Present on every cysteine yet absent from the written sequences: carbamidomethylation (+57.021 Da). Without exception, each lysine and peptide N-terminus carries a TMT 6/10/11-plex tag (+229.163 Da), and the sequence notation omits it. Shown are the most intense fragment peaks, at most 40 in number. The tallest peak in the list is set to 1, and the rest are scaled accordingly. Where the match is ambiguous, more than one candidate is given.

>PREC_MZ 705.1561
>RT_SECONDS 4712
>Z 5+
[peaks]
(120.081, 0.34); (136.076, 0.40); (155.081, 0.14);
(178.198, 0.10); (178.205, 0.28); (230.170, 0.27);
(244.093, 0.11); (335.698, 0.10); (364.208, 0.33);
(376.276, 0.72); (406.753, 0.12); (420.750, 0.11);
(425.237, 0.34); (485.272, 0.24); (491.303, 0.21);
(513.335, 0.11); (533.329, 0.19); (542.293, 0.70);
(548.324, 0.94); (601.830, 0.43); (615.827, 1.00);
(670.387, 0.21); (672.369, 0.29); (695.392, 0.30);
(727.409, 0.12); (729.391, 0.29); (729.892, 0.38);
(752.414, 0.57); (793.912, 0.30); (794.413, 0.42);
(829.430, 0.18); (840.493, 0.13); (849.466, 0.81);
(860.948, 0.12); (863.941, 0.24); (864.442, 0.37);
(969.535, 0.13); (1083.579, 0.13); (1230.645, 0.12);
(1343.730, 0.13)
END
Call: GVFHGIENFINEASYM(+15.99)SILGM(+15.99)TPGFGDK
Probability correct: 0.99
Chemical formula: C153[13C]8H243N35[15N]2O47S2 | Backbone bonds with an ion: 17 of 27 | From protein: Glutamate dehydrogenase 1, mitochondrial (Glud1, P26443) | Residues: 275-302 | Taxon: Mus musculus | Residues whose order the peaks leave open: G1-F3, S14-T22
Matched peaks: b9++ at 615.83, y3 at 548.32, y6 at 849.47, y1 at 376.28, b8++ at 542.29, y5 at 752.41, b12++ M+1 at 794.41, imm(Y) at 136.08, b11++ M+1 at 729.89, b14-H2O++ M+1 at 864.44, y6++ at 425.24, imm(F) at 120.08, b5++ at 364.21, y4 at 695.39, b12++ at 793.91, b10++ at 672.37, b11++ at 729.39, intact tag at 230.17, b14-H2O++ at 863.94, b7++ at 485.27, b4 at 670.39, y2 at 491.30, b3 at 533.33, b13++ at 829.43, internal PG at 155.08, b10 at 1343.73, b6 at 840.49, b7 at 969.54, b8 at 1083.58, b5 at 727.41, b9 at 1230.65, b6++ at 420.75, internal EN at 244.09, b4++ at 335.70

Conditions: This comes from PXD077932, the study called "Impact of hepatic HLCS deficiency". The biological material was derived from Mus musculus. Experimental condition: run type: fraction series; material: liver; genotype: Hlcs floxed; time: 24 h fasted; tmt mix: eGFP-injected control and iCre-injected Hlcs liver knockout; fraction: 11. Protease used: trypsin. Instrument: Orbitrap Fusion Lumos (fragmentation by HCD).